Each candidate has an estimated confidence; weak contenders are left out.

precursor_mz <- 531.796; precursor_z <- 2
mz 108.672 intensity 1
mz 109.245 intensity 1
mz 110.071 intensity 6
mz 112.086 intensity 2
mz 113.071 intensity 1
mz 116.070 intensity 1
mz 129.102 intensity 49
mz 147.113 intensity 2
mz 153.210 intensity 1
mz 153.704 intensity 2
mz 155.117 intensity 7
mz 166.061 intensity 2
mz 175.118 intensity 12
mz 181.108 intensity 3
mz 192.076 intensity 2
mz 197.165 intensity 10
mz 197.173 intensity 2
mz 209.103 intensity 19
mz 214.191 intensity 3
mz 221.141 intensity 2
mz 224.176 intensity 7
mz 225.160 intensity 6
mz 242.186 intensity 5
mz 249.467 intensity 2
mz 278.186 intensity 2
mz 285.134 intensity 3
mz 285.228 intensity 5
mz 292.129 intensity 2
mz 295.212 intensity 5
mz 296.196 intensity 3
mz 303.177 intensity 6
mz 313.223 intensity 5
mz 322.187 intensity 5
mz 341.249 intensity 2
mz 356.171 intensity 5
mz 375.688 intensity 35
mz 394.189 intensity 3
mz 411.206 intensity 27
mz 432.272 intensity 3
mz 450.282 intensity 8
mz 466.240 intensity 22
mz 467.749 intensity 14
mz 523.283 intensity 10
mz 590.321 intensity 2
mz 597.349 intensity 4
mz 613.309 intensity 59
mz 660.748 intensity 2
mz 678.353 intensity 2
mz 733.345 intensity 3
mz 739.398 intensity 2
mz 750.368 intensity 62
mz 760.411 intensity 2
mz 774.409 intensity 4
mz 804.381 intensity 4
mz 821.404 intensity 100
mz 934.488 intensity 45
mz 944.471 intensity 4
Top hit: KLAHFYQR 0.99
Mods: none
Theoretical neutral mass: 1061.5770 Da
Explained intensity: 82%
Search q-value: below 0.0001
Taxon: Flavobacterium johnsoniae
Order not shown by the fragments: none
Peaks accounted for:
110.071	immonium H
112.086	immonium R-17
175.118	y1
181.108	int(AH-28)
209.103	int(AH)
214.191	a2
224.176	b2-18
225.160	b2-17
242.186	b2
285.134	int(HF)
285.228	a3
292.129	int(YQ)
295.212	b3-18
296.196	b3-17
303.177	y2
313.223	b3
322.187	int(LAH)
356.171	int(AHF)
375.688	y5(2+)
411.206	y6(2+)
432.272	b4-18
450.282	b4
466.240	y3
467.749	y7(2+)
523.283	p-17(2+)
597.349	b5
613.309	y4
733.345	y5-17
750.368	y5
760.411	b6
804.381	y6-17
821.404	y6
934.488	y7

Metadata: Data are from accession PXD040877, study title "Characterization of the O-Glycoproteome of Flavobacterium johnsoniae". Origin (species): Flavobacterium johnsoniae UW101. Sample conditions: strain: UW101; extract: SDS-PAGE gel bands, trypsin digest. Proteins were subjected to digestion with trypsin. The data come from Orbitrap Fusion Lumos.